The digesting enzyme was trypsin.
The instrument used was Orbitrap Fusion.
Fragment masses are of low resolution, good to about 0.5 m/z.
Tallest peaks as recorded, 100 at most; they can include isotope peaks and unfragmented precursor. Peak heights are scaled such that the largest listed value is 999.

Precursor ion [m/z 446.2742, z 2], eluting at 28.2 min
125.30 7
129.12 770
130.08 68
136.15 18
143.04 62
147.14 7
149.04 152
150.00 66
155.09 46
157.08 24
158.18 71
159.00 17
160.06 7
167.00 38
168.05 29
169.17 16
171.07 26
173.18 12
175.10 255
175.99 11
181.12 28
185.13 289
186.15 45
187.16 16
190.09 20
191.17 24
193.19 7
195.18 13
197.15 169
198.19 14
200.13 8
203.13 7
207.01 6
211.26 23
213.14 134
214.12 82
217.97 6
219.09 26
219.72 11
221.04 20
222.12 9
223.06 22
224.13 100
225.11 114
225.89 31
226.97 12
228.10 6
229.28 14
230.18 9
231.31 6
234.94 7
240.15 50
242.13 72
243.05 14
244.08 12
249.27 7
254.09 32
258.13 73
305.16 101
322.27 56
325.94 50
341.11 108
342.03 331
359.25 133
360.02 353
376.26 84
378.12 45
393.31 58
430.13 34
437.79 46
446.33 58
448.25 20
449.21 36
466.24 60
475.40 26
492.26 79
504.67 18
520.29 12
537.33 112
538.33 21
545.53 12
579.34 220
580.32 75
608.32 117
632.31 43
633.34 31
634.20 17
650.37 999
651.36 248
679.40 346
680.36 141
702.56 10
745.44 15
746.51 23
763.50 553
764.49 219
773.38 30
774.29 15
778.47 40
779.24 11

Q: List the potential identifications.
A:
  KLASVAFR 99%

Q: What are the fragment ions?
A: y1-H2O+ 157.08, y1-NH3+ 158.18, y1+ 175.10, b2-H2O+ 224.13, b2-NH3+ 225.11, b2+ 242.13, y2-NH3+ 305.16, y2+ 322.27, b7++ 359.25, y3-NH3+ 376.26, y3+ 393.31, y4+ 492.26, y5+ 579.34, y5+ M+1 580.32, y6-H2O+ 632.31, y6+ 650.37, y6+ M+1 651.36, y7-NH3+ 746.51, y7+ 763.50, y7+ M+1 764.49